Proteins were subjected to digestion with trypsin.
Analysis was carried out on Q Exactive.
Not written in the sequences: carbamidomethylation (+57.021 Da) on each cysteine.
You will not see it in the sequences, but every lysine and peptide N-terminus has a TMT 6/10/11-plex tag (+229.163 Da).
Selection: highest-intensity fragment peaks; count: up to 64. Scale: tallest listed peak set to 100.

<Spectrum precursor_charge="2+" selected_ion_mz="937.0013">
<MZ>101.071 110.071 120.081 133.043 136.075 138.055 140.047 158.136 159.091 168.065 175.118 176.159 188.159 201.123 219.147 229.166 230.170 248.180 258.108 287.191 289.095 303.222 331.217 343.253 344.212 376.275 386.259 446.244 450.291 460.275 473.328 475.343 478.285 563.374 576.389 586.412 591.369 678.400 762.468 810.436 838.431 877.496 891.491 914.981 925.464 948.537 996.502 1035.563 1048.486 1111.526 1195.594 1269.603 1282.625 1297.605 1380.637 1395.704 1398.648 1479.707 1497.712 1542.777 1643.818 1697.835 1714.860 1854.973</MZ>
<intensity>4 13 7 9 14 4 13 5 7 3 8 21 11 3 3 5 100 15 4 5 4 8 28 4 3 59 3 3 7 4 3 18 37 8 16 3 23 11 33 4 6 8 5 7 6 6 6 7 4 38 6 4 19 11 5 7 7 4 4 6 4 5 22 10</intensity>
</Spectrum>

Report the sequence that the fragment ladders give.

The 2+ precursor at m/z 937.0013 corresponds to a neutral mass of 1871.988 Da.

y ladder (C-terminus first), start = water + proton (19.018):
y1 376.275: +357.257 = K(+229.16)
y2 475.343: +99.068 = V
y3 576.389: +101.046 = T
y4 762.468: +186.079 = W
y5 877.496: +115.028 = D
y6 948.537: +71.041 = A
y7 1035.563: +87.026 = S
y8 1195.594: +160.031 = C(+57.02)
y9 1282.625: +87.031 = S
y10 1395.704: +113.079 = L/I
y11 1542.777: +147.073 = F
MH+ - last y ion: 330.22 = T with the terminal +229.16

b series, read from the N-terminus, starting from a proton (1.007):
b1 331.217: +330.210 = T with the terminal +229.16
b2 478.285: +147.068 = F
b3 591.369: +113.084 = L/I
b4 678.400: +87.031 = S
b5 838.431: +160.031 = C(+57.02)
b6 925.464: +87.033 = S
b7 996.502: +71.038 = A
b8 1111.526: +115.024 = D
b9 1297.605: +186.079 = W
b10 1398.648: +101.043 = T
b11 1497.712: +99.064 = V
From: last b ion; to: whole peptide (MH+ - H2O); difference: 357.27 = K(+229.16)

Answer: the peptide is TFISCSADWTVK, with calculated mass 1871.986 Da. The masses do not tell L from I, so that choice is not read from the ladders.

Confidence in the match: 0.99
Peaks accounted for: 120.081 [imm F], 133.043 [imm C(cam)], 159.091 [imm W], 201.123 [internal IS], 230.170 [cleaved tag], 303.222 [a1], 331.217 [b1], 376.275 [y1], 450.291 [a2], 460.275 [b2-H2O], 475.343 [y2], 478.285 [b2], 563.374 [a3], 576.389 [y3], 591.369 [b3], 678.400 [b4], 762.468 [y4], 810.436 [a5], 838.431 [b5], 877.496 [y5], 925.464 [b6], 948.537 [y6], 996.502 [b7], 1035.563 [y7], 1111.526 [b8], 1195.594 [y8], 1269.603 [a9], 1282.625 [y9], 1297.605 [b9], 1380.637 [b10-H2O], 1395.704 [y10], 1398.648 [b10], 1479.707 [b11-H2O], 1497.712 [b11], 1542.777 [y11]